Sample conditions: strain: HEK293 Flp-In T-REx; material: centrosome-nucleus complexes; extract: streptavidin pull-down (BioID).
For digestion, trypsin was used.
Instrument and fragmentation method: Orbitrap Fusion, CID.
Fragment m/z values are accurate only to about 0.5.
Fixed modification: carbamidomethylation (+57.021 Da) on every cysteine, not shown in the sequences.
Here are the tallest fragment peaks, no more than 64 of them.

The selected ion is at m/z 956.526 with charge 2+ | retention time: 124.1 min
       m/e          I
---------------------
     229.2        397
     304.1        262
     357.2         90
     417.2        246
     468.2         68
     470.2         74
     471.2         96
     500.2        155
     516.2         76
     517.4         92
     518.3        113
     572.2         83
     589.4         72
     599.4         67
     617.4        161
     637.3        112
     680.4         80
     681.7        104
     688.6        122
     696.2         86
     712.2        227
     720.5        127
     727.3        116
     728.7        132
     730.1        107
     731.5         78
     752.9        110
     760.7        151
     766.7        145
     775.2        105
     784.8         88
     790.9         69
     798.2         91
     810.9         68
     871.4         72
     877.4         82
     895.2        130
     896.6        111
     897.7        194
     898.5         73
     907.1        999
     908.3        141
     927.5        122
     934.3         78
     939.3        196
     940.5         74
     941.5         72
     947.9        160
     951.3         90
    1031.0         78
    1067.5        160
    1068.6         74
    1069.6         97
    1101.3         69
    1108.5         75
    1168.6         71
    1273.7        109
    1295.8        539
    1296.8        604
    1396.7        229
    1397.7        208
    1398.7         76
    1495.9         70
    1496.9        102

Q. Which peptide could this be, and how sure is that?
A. DMGLVTPEAASLGTVIKPL - 99%

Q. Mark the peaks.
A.
229.2: y2
304.1: b3
357.2: y3
417.2: b4
470.2: y4
516.2: b5
589.4: a6
599.4: b6-H2O
617.4: b6
696.2: b7-H2O
727.3: y7
927.5: y9
1069.6: y11
1168.6: b12-NH3
1295.8: y13
1396.7: y14
1397.7: y14+i
1495.9: y15

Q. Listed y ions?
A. y2, y3, y4, y7, y9, y11, y13, y14 and y15.

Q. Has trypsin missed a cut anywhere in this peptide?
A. It has none.